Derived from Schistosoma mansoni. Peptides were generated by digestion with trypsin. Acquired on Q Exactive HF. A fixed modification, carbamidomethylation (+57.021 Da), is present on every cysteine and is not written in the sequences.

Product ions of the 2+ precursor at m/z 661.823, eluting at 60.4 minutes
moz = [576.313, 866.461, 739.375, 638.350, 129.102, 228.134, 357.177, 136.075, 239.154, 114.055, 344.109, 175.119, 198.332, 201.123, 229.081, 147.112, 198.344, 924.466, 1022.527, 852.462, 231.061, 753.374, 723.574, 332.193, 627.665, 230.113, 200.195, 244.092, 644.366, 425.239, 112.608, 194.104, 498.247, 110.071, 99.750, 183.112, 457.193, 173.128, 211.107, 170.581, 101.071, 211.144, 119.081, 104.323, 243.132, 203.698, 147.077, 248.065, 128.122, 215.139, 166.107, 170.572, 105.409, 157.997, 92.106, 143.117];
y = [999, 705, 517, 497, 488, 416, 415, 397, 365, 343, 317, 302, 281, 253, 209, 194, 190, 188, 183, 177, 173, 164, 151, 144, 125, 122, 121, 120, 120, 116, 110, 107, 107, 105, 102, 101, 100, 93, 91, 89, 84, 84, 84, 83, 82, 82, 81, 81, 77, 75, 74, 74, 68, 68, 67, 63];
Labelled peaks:
y(1) 147.112
y(5) 638.350
y(6) 753.374
y(7) 866.461
b(1) 114.055
b(2) 229.081
b(3) 344.109
b(4) 457.193
y(1)-H2O 129.102
Match: (+42.01)-ADDILDFESKK 99%
Modifications: acetylation on the N-terminus | Bond coverage: 7 of 10 | Source protein: Eukaryotic translation initiation factor 2 subunit 2 (C4QPK4) | Location: 2-12 | Protein's organism: Schistosoma mansoni | Measured neutral mass: 1321.631 Da | Order not shown by the fragments: F7-K10